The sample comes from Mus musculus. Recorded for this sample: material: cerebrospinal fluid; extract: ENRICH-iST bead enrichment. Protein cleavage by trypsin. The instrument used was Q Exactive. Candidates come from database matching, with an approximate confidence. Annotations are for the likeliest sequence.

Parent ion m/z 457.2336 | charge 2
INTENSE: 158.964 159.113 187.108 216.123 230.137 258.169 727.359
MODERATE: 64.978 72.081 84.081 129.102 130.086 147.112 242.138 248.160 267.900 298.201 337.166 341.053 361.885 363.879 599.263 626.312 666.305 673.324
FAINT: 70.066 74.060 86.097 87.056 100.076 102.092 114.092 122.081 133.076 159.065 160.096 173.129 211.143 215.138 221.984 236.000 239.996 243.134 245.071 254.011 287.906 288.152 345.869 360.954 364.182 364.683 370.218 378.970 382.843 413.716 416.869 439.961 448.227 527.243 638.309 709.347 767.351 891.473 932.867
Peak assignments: 147.112 = y1 +K, 248.160 = y2 +T, 527.243 = y4 +QE[Cation:Na], 626.312 = y5 +V, 727.359 = y6 +T, 364.182 = y6^2, 413.716 = y7^2 +V, 187.108 = b2 +SV, 288.152 = b3 +T, 666.305 = b6 +VQE[Cation:Na], 767.351 = b7 +T, 129.102 = y1-H2O, 130.086 = y1-NH3, 709.347 = y6-H2O, 159.113 = a2, 638.309 = a6, 448.227 = precursor-H2O^2, 72.081 = imm(V), 74.060 = imm(T), 84.081 = imm(K-NH3)
Proposed peptides:
1. SVTVQETK with a sodium ion in place of a proton (+21.982 Da) (unlocalised), probability 0.90
Neutral mass: 912.453 Da